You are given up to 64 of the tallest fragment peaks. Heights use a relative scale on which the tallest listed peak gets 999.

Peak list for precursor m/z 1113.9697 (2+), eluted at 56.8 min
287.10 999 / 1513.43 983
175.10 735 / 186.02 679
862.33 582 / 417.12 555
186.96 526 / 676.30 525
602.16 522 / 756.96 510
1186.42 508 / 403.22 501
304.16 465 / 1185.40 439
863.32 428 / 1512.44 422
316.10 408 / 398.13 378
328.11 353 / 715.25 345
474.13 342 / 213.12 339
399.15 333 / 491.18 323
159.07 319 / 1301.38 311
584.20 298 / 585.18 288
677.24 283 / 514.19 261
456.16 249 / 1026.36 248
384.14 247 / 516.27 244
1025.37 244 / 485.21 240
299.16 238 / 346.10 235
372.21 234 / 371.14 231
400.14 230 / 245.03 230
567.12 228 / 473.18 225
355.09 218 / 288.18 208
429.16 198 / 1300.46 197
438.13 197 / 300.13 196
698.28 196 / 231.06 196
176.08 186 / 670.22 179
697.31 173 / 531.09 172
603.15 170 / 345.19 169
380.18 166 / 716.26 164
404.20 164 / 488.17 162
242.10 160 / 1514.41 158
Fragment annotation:
159.07 a2
175.10 y1
287.10 y2-NH3
304.16 y2
316.10 b3
403.22 y3
404.20 y3 isotope
417.12 b4
456.16 b5-H2O
474.13 b5
516.27 y4
584.20 b6-H2O
602.16 b6
603.15 b6 isotope
676.30 y5
677.24 y5 isotope
697.31 b7-H2O
698.28 b7-NH3
715.25 b7
716.26 b7 isotope
756.96 y12 2+
862.33 y7
1025.37 y8 or b10-NH3
1185.40 y9
1300.46 y10
1512.44 y12
Shortlist: {"ADETGQLPDDC(cam)YGEC(cam)IVER": "very high"}
PTMs: carbamidomethylation on C11 and carbamidomethylation on C15
Monoisotopic mass: 2225.9205 Da
Share of listed intensity explained: 48%
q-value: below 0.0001
Order taken from the database: A1-E3, P8-D9, C11-Y12, G13-E14

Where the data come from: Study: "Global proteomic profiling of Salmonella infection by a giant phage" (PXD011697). Taxon: Salmonella phage SPN3US. The enzyme used for digestion was trypsin. Spectra were acquired on Orbitrap Fusion Lumos. Fragment tolerance: 0.5 m/z.